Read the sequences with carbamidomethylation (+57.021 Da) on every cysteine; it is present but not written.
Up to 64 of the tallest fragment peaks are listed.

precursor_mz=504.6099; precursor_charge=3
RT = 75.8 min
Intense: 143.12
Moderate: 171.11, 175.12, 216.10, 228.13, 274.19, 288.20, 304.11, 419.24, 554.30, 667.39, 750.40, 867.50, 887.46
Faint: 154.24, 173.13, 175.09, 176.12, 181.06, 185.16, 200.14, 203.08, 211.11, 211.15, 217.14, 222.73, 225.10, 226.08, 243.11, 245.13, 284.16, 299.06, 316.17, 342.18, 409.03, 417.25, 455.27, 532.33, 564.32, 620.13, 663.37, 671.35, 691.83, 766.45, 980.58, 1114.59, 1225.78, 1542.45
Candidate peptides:
1. GIVQNLHSMLPFR	99%
Calculated monoisotopic mass: 1510.8079 Da
Precursor error: +0.0 ppm
Backbone bonds with an ion: 8 of 12
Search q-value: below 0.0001
Matched peaks:
y1	175.12
y3	419.24
y4	532.33
y5	663.37
y6	750.40
y7	887.46
y9	1114.59
y11²⁺	671.35
b2	171.11
a2	143.12
int(VQ-CO)	200.14
int(HS)	225.10
int(VQ)	228.13
int(QN)	243.11
int(PF)	245.13
int(VQN)	342.18
y1 iso1	176.12
Probably mixed in: TNIAMLTVLHEIR (3+, m/z 504.28): b2 216.10, y2 288.20, y3 417.25, y4 554.30, y5 667.39, y6 766.45, y7 867.50

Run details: Source organism: Bos taurus. The protein sample was treated with trypsin for digestion. Acquisition details: instrument Q Exactive HF, fragmentation HCD.